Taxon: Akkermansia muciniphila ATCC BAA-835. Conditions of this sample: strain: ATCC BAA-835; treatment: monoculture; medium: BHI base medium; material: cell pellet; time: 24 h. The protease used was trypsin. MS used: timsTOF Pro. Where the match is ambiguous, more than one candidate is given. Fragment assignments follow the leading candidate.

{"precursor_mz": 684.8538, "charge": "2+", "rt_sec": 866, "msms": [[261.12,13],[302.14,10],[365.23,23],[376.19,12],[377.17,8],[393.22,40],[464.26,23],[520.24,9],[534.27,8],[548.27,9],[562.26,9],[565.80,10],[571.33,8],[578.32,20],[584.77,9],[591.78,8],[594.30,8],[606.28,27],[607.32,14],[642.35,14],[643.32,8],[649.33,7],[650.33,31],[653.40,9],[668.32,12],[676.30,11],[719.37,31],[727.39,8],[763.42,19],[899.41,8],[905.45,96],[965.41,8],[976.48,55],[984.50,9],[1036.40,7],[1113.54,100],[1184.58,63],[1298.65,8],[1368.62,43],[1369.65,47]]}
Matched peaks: y4 at 376.19; y6 +TE at 606.28; y7 +L at 719.37; y8 +W at 905.45; y9 +A at 976.48; y10 +H at 1113.54; y11 +A at 1184.58; y12²⁺ +I at 649.33; b4 at 393.22; b5 +A at 464.26; b6 +W at 650.33; b7 +L at 763.42; y3-NH3 at 302.14; y10-H2O²⁺ at 548.27
Proposed peptide: AIAHAWLTEGSGR (confidence 99%)
Modified residues: none
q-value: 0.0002
Measured neutral mass: 1367.693 Da
Termini: one end was not made by the enzyme
Order taken from the database: T8-E9, G10-R13